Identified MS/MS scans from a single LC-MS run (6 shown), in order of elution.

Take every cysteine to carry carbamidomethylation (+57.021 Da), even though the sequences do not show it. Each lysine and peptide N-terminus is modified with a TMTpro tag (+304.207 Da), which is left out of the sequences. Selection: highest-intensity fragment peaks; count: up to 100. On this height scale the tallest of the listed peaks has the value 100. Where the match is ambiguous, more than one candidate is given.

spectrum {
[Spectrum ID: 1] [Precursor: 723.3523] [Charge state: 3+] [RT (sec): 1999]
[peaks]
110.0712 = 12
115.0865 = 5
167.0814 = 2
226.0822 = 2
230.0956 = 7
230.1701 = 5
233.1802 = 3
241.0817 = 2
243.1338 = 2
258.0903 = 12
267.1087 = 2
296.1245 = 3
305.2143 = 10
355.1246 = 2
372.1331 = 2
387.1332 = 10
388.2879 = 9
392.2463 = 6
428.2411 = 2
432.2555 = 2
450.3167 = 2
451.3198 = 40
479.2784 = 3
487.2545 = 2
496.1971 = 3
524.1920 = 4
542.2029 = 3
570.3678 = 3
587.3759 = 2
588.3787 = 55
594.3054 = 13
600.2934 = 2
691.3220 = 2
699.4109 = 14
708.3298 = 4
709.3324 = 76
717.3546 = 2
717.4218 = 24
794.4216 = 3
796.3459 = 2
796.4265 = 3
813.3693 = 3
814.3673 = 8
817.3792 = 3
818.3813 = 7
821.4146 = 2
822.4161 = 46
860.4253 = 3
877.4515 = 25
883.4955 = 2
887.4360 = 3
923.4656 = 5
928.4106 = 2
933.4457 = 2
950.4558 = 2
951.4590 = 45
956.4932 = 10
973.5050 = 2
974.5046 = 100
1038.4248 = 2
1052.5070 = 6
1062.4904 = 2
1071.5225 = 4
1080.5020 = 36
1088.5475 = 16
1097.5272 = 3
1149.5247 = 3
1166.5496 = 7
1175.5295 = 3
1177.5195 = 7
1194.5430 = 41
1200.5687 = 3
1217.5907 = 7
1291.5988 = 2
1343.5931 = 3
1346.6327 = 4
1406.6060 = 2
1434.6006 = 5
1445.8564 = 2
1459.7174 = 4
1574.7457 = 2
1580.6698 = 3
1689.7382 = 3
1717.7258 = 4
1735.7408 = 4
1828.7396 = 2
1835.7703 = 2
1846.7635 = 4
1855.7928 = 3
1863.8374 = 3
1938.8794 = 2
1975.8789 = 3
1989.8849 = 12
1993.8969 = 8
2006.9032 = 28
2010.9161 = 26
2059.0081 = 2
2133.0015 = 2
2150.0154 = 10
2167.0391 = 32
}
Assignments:
Imm-H: 110.0712
int. PC-CO: 230.0956
int. LE: 243.1338
int. PC: 258.0903
int. EH: 267.1087
tag ion: 305.2143
int. NPC: 372.1331
int. PCE: 387.1332
b1: 392.2463
y1: 451.3198
b2: 479.2784
int. PCEH: 524.1920
y2-H2O: 570.3678
y2: 588.3787
b3: 594.3054
y7-H2O²⁺: 600.2934
b4-H2O: 691.3220
y3-H2O: 699.4109
b4: 709.3324
precursor-H2O³⁺: 717.3546
y3: 717.4218
a5: 794.4216
b5: 822.4161
y4-NH3: 860.4253
y4: 877.4515
a6: 923.4656
b6-H2O: 933.4457
b6: 951.4590
y5-H2O: 956.4932
y5: 974.5046
a7: 1052.5070
b7-H2O: 1062.4904
y6-NH3: 1071.5225
b7: 1080.5020
y6: 1088.5475
a8: 1166.5496
b8-NH3: 1177.5195
b8: 1194.5430
y7-NH3: 1200.5687
y7: 1217.5907
b9: 1291.5988
y8: 1346.6327
b10-NH3: 1434.6006
y9: 1459.7174
y10: 1574.7457
b11: 1580.6698
a12: 1689.7382
b12: 1717.7258
Sequences that fit:
- SSDDLEENPCEHK 0.99
Bonds covered: 12 of 12
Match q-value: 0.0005
Order not shown by the fragments: none

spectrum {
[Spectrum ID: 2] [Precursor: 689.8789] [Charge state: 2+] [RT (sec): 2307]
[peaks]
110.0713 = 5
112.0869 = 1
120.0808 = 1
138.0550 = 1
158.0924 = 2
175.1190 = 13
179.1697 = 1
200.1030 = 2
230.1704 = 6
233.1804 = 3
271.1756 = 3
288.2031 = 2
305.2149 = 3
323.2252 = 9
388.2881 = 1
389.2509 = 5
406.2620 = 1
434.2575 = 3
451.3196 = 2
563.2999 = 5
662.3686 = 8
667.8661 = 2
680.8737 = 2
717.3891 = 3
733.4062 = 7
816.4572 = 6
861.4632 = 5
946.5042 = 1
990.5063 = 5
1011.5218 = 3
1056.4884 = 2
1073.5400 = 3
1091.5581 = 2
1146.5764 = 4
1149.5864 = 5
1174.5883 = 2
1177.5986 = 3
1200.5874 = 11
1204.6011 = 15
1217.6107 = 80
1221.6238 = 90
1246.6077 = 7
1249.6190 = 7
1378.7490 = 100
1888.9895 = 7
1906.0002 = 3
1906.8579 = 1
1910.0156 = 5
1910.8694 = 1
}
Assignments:
Imm-R-NH3: 112.0869
y1-NH3: 158.0924
y1: 175.1190
y2-NH3: 271.1756
y2: 288.2031
tag ion: 305.2149
y3: 389.2509
a1: 406.2620
b1: 434.2575
b2: 563.2999
b3: 662.3686
precursor-H2O²⁺: 680.8737
y6: 717.3891
b4: 733.4062
y7: 816.4572
b5: 861.4632
b6: 990.5063
b7-H2O: 1073.5400
b7: 1091.5581
precursor: 1378.7490
Sequences that fit:
- EEVAQETLR 0.99
Bonds covered: 8 of 8
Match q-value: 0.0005
From protein: Torsin-1A-interacting protein 2 (Tor1aip2, Q6P752)
Order not shown by the fragments: none

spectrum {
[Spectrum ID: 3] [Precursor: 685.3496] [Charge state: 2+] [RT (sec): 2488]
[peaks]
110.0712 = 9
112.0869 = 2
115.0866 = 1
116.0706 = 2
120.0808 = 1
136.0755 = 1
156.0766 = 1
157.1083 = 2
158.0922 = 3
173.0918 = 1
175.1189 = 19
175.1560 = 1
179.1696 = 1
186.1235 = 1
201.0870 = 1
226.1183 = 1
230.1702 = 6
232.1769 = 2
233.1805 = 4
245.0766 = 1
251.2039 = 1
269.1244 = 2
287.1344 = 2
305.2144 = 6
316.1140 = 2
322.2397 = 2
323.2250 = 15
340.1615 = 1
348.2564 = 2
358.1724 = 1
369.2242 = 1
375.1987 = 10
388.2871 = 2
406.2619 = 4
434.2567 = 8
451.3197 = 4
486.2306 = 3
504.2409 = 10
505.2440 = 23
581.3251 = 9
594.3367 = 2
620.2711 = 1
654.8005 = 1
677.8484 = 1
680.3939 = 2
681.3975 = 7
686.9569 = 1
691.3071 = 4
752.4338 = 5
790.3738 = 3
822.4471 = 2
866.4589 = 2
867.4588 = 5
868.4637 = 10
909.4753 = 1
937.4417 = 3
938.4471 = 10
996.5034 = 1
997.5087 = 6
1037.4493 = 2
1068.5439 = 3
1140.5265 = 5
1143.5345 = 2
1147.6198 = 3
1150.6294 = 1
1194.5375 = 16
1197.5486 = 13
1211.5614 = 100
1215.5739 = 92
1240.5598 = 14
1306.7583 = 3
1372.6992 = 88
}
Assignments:
Imm-R-NH3: 112.0869
Imm-F: 120.0808
y1-H2O: 157.1083
y1-NH3: 158.0922
y1: 175.1189
y2-NH3: 287.1344
tag ion: 305.2144
y3-NH3: 358.1724
y3: 375.1987
a1: 406.2619
b1: 434.2567
y4-H2O: 486.2306
y4: 504.2409
b2: 581.3251
b3: 680.3939
b5: 866.4589
Sequences that fit:
- EFVADEAER 0.90
Bonds covered: 6 of 8
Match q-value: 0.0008
From protein: Ribosomal protein S6 kinase (Rps6ka5, D3ZY17)
Order not shown by the fragments: A4-D5, A7-E8

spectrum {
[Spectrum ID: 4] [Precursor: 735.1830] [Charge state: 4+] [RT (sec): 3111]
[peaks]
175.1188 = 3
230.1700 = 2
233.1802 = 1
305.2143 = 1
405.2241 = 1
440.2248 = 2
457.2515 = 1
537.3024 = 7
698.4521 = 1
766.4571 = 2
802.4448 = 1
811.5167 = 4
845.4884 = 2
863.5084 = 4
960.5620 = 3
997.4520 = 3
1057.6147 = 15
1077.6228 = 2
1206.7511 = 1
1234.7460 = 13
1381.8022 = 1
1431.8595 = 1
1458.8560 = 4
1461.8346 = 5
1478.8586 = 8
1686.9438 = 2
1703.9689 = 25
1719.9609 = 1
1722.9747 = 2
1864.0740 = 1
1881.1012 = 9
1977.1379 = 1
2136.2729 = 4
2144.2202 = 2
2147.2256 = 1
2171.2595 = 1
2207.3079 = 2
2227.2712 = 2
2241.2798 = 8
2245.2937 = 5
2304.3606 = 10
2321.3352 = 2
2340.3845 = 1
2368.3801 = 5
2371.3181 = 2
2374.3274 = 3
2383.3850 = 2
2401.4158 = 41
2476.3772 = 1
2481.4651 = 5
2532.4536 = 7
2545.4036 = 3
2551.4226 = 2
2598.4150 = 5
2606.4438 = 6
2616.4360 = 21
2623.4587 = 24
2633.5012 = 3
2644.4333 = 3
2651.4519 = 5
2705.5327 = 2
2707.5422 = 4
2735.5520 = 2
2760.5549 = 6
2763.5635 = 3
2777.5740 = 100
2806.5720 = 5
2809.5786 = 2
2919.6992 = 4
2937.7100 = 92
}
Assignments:
y1: 175.1188
tag ion: 305.2143
y4-NH3: 440.2248
y4: 457.2515
b2: 537.3024
int. PPAK: 698.4521
y7: 766.4571
b5: 802.4448
y8: 863.5084
y9: 960.5620
y10: 1057.6147
b15-H2O²⁺: 1077.6228
a6: 1206.7511
b6: 1234.7460
y13: 1381.8022
y14-NH3: 1461.8346
y14: 1478.8586
y16-NH3: 1686.9438
y16: 1703.9689
b12-NH3: 1864.0740
b12: 1881.1012
y17: 2136.2729
y18: 2207.3079
y19: 2304.3606
a17: 2340.3845
b17: 2368.3801
y20: 2401.4158
b18: 2481.4651
y21: 2532.4536
precursor: 2937.7100
Sequences that fit:
- TMPPAKPQPPARPPPPVLPANR 0.99
Bonds covered: 15 of 21
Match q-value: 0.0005
From protein: Programmed cell death 6-interacting protein (Pdcd6ip, Q9QZA2)
Order not shown by the fragments: P7-Q8, P10-R12, P16-V17, P19-N21

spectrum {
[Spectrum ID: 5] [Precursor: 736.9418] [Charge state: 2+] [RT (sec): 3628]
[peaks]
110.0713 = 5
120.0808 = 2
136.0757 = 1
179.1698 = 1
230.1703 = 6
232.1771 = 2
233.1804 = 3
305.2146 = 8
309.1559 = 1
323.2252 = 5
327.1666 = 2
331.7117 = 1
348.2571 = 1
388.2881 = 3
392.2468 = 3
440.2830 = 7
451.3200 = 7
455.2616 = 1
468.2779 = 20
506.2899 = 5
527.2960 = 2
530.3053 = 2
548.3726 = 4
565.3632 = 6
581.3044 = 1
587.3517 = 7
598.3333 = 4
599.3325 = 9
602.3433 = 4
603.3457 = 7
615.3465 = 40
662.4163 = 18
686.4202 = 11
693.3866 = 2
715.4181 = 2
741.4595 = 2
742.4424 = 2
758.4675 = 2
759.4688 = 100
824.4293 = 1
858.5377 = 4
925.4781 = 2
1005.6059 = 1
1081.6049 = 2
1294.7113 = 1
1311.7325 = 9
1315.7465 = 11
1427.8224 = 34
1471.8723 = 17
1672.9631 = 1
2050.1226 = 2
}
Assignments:
Imm-F: 120.0808
Imm-Y: 136.0757
tag ion: 305.2146
int. PPN: 309.1559
a1: 440.2830
y1: 451.3200
b1: 468.2779
y2: 565.3632
a2: 587.3517
b2: 615.3465
y3: 662.4163
a3: 686.4202
y4-H2O: 741.4595
y4-NH3: 742.4424
y4: 759.4688
y5: 858.5377
y6: 1005.6059
Sequences that fit:
- YFVPPNK 0.99
Bonds covered: 6 of 6
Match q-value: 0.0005
From protein: Pyruvate dehydrogenase phosphatase regulatory subunit, mitochondrial (Pdpr, A0A8I5ZQQ3)
Order not shown by the fragments: none

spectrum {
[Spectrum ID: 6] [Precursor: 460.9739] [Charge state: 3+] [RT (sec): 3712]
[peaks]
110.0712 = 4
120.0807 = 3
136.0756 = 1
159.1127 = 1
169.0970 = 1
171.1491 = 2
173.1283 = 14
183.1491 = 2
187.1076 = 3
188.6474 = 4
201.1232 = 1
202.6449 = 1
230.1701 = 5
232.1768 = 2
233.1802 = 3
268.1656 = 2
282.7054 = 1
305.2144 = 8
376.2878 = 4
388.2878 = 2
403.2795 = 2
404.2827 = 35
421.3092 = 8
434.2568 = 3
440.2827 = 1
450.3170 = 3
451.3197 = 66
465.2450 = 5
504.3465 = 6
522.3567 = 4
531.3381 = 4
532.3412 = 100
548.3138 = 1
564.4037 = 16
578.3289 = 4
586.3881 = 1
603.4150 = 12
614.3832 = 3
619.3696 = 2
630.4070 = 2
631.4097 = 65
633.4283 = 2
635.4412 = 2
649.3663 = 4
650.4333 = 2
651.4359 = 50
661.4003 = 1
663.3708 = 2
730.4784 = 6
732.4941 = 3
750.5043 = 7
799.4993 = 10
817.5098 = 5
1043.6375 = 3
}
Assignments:
int. VS-CO: 159.1127
int. VS-H2O: 169.0970
int. SI-CO: 173.1283
int. VS: 187.1076
int. SI: 201.1232
y2²⁺: 282.7054
tag ion: 305.2144
a1: 376.2878
b1: 404.2827
y1: 451.3197
a2: 504.3465
b2: 532.3412
y2: 564.4037
a3: 603.4150
b3-NH3: 614.3832
b3: 631.4097
y3-H2O: 633.4283
y3: 651.4359
b4: 730.4784
y4-H2O: 732.4941
y4: 750.5043
b5-H2O: 799.4993
b5: 817.5098
Sequences that fit:
- VQVVSIK 0.99
Bonds covered: 6 of 6
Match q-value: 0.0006
From protein: Guanine nucleotide-binding protein subunit alpha-13 (Gna13, Q6Q7Y5)
Order not shown by the fragments: none

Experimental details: Biological source: Rattus norvegicus. Sample conditions: material: hippocampus; time: aged (70 weeks old at start); tmt mix: ethanol gavage and water gavage rats; fraction: 5. The protein sample was treated with trypsin for digestion. Acquisition instrument: Q Exactive HF.